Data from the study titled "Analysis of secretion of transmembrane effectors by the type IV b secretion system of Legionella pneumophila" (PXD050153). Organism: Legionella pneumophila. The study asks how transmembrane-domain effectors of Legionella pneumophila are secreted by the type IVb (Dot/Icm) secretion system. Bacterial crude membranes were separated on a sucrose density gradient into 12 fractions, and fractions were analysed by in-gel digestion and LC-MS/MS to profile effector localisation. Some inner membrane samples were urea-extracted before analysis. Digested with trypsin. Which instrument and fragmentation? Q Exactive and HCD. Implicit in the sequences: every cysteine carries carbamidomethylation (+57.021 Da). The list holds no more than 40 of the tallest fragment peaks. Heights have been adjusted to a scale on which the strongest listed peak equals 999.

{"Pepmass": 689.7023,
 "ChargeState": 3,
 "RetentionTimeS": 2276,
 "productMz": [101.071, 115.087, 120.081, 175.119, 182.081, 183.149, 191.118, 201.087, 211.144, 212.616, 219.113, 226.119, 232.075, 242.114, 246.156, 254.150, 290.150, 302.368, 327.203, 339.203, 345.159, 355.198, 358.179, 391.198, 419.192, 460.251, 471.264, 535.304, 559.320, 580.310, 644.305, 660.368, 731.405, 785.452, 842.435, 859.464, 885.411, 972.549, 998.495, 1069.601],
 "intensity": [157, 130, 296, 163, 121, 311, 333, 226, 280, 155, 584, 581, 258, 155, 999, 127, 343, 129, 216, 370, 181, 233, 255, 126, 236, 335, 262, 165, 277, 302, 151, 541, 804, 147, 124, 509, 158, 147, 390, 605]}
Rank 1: AFAEPQPSGLPLQATVVDAR
Confidence: near certain, 99%
Could also be: none in contention
Formula: C92H147N25O29 | Intensity explained: 83% | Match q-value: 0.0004 | Observed mass: 2066.085 Da | Residues whose order the peaks leave open: A1-F2, P5-Q6, P7-G9, V17-D18
Annotated peaks: y2 246.156, y7 731.405, y10 1069.601, b2 219.113, internal PQ 226.119, y6 660.368, y8 859.464, b10 998.495, internal PLQ 339.203, b3 290.150, y4 460.251, a2 191.118, internal LP-CO 183.149, internal PQPSGL 580.310, immonium F 120.081, internal LP 211.144, y5 559.320, b4 419.192, internal PSGL 355.198, internal AE 201.087, y10++ 535.304, y1 175.119, b9 885.411, immonium Q 101.071, internal PSG 242.114, b6 644.305, y9 972.549, a4 391.198, y8-NH3 842.435